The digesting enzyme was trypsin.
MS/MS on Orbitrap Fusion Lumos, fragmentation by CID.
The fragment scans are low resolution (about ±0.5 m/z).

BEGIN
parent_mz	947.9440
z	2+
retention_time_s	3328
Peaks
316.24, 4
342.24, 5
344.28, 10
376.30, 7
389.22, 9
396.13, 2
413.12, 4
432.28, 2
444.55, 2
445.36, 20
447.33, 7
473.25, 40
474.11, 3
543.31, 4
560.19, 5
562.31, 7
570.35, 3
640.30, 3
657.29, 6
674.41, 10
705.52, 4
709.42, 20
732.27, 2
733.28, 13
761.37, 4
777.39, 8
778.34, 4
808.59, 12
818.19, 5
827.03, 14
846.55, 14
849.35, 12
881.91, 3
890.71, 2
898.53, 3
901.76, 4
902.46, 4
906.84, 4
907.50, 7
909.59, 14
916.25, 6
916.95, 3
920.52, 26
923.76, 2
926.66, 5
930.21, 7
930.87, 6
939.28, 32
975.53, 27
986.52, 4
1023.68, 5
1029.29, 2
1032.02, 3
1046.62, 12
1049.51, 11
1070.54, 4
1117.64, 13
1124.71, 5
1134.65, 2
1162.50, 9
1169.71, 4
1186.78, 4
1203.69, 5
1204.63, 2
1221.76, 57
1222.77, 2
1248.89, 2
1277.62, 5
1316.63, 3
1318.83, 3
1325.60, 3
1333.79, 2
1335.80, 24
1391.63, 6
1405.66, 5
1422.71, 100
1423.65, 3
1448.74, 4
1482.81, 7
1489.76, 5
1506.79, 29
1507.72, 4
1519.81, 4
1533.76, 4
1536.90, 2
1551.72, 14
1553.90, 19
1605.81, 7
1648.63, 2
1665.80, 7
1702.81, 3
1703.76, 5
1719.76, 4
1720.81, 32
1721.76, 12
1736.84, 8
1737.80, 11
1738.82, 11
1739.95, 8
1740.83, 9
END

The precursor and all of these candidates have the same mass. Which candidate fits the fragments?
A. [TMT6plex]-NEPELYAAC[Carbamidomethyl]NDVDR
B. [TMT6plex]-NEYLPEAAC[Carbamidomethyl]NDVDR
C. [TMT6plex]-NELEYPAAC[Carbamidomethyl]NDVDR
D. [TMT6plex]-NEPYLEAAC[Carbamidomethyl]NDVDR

Option D: [TMT6plex]-NEPYLEAAC[Carbamidomethyl]NDVDR. Matched ions (b and y): 18 for A, 18 for B, 16 for C and 22 for D.

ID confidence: 99%
Annotation: 389.22 y3; 778.34 y6; 849.35 y7; 920.52 y8; 1049.51 y9; 1162.50 y10; 1325.60 y11; 1422.71 y12; 1551.72 y13; 344.28 b1; 473.25 b2; 570.35 b3; 733.28 b4; 846.55 b5; 975.53 b6; 1046.62 b7; 1117.64 b8; 1277.62 b9; 1391.63 b10; 1506.79 b11; 1605.81 b12; 1720.81 b13; 761.37 y6-NH3; 902.46 y8-H2O; 1405.66 y12-NH3; 1533.76 y13-H2O; 1489.76 b11-NH3; 1702.81 b13-H2O; 1703.76 b13-NH3; 316.24 a1; 445.36 a2; 705.52 a4; 939.28 precursor-H2O^2; 474.11 b2 iso1; 1423.65 y12 iso1; 1507.72 b11 iso1; 1721.76 b13 iso1